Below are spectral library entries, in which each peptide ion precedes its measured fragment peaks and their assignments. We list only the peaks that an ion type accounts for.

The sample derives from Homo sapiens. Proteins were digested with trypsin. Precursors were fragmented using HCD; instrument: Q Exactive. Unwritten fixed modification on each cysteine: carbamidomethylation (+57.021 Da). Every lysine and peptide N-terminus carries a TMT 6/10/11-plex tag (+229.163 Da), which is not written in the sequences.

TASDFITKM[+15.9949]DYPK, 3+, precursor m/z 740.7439
120.081 | 50 = imm(F)
230.170 | 999 = intact tag
303.222 | 66 = a1
331.218 | 211 = b1
376.275 | 495 = y1
402.254 | 60 = b2
473.328 | 553 = y2
489.289 | 50 = b3
604.315 | 443 = b4
636.388 | 397 = y3
719.411 | 817 = p-CH4SO^3
864.467 | 101 = b6
965.512 | 80 = b7
Estimated confidence: 0.99